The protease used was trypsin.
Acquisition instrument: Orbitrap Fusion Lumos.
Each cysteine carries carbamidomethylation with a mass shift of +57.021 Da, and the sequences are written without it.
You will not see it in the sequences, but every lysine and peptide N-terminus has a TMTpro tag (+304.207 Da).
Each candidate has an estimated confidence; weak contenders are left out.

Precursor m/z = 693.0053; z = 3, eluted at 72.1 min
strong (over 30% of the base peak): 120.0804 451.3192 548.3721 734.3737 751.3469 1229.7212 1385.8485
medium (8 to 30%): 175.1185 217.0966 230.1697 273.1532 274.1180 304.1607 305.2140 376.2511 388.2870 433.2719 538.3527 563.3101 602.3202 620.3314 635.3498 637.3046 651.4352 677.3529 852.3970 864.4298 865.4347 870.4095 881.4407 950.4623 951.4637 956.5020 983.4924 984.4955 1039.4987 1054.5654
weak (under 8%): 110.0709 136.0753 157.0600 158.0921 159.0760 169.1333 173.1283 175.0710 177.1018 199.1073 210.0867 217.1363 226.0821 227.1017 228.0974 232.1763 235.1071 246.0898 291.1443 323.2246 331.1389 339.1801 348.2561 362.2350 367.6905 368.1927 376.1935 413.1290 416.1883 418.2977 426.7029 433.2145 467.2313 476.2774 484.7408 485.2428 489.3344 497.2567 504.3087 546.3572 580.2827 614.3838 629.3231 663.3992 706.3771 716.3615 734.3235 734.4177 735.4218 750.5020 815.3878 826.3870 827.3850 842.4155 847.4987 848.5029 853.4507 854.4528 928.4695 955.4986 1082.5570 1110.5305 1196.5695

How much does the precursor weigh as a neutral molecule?
2075.994 Da, found by subtracting 1.00728 from the m/z and multiplying the difference by 3.

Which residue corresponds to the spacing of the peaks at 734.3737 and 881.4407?
For a gap of 147.0670, the match is phenylalanine (F), with residue mass 147.0684.

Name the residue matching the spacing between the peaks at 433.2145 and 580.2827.
A residue mass of 147.0684, that of phenylalanine (F), matches the observed gap of 147.0682.

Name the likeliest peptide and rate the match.
GGGSGGGFSASSLGGGFGGGSR (prob. 99%)

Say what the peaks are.
751.3469 y9, 734.3737 b7, 120.0804 imm. F, 951.4637 y11, 305.2140 cleaved tag, 620.3314 b5, 881.4407 b8, 677.3529 b6, 602.3202 b5-H2O, 175.1185 y1, 950.4623 b9-H2O, 563.3101 b4, 637.3046 y7, 217.0966 int FS-H2O, 864.4298 y10, 1196.5695 y14, 159.0760 int SA, 433.2145 y5, 362.2350 b1, 716.3615 b7-H2O, 476.2774 b3, 235.1071 int FS, 416.1883 y5-NH3, 853.4507 a8, 467.2313 y11-H2O^2, 706.3771 a7, 175.0710 int SS, 580.2827 y6, 734.3235 y9-NH3, 158.0921 y1-NH3, 157.0600 int SS-H2O, 376.1935 y4